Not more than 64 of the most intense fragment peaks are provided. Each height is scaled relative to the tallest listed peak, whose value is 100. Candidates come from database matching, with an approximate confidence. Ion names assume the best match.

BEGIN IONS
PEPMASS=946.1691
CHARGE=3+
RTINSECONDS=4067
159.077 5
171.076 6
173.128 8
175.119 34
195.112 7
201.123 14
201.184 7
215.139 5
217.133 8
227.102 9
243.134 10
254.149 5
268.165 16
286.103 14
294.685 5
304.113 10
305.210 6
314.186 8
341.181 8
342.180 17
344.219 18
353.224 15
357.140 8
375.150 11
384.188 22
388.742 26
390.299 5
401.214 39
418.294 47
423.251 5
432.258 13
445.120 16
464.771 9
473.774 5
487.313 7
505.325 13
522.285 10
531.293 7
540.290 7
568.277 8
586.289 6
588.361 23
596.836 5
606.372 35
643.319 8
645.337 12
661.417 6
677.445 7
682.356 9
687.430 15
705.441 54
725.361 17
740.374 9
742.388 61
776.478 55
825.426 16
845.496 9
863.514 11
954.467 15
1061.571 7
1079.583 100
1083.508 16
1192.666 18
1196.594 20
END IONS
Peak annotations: b8 at 1079.583; y6 at 742.388; b5 at 776.478; b4 at 705.441; b1 at 418.294; y3 at 401.214; b3 at 606.372; y1 at 175.119; b3-H2O at 588.361; y3-NH3 at 384.188; y10-CH4SO at 1196.594; b9 at 1192.666; int. PPF at 342.180; y6-NH3 at 725.361; y7-CH4SO at 825.426; y9-CH4SO at 1083.508; b4-H2O at 687.430; y8-CH4SO at 954.467; int. TV at 201.123; int. STD-H2O at 286.103; b2 at 505.325; y5 at 645.337; b6 at 863.514; int. ASTD at 375.150; int. LE at 243.134; int. STD at 304.113; int. PE at 227.102; b6-H2O at 845.496; int. TV-CO at 173.128; int. PPFPE at 568.277; a4 at 677.445; int. PP at 195.112; b8-H2O at 1061.571; b2-H2O at 487.313; cleaved tag at 305.210; a1 at 390.299; int. LE-CO at 215.139; int. AS at 159.077
Likeliest peptide: (+304.21)-LSTVASTDILATVLEEM(+15.99)PPFPER, probability 99%
Mods: an iTRAQ 8-plex tag on the N-terminus and oxidation on M17 | Elemental formula: C119[13C]7H206N29[15N]O41S | Monoisotopic mass: 2835.4883 Da | Error: -1.0 ppm | Intensity explained: 76% | Cleavages seen: 12 of 22 | From protein: AP-2 complex subunit alpha-2 (Ap2a2, P18484) | Protein positions: 585-607 | Neutral mass: 2835.485 Da | Order not fixed by the main ion series: T7-D8, L10-M17, P19-F20, P21-E22

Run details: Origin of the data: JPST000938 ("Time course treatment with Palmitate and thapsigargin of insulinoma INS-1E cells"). The specimen is from Rattus rattus. Experimental condition: material: INS-1E insulinoma cells; strain: INS-1E. Digestion protease: trypsin. MS instrument: LTQ Orbitrap Velos | fragmentation: HCD.